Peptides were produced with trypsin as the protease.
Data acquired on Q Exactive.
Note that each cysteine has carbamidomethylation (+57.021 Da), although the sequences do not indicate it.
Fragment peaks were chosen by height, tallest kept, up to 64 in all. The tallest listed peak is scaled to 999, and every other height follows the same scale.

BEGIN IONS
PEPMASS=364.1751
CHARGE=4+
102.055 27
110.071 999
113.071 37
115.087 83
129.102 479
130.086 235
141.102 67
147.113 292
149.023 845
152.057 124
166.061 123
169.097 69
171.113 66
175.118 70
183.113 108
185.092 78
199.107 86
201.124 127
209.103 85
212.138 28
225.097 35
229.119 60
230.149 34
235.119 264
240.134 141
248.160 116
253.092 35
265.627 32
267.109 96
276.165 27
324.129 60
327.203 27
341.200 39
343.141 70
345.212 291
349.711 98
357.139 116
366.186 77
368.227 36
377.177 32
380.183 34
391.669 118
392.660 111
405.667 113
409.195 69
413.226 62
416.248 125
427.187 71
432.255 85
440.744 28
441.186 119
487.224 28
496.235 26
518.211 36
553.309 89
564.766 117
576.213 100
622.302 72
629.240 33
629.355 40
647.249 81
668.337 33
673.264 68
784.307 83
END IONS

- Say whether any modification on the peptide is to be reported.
  No, none.

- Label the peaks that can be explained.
  147.11 = y1; 248.16 = y2; 345.21 = y3; 416.25 = y4; 553.31 = y5; 668.34 = y6; 496.24 = y9++; 564.77 = y10++; 409.20 = y11+++; 229.12 = b2; 129.10 = y1-H2O; 130.09 = y1-NH3; 230.15 = y2-H2O; 327.20 = y3-H2O; 487.22 = y9-H2O++; 201.12 = a2; 324.13 = internal-HEG; 102.06 = immonium E; 110.07 = immonium H

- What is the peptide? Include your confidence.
  IDPHEGHDHAPTK
Certainty: very strong

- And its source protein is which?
  Translocation protein SEC62 (NCU06333, Q7SA98), residues 195 to 207.

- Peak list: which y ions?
  y1, y2, y3, y4, y5, y6, y9, y10 and y11.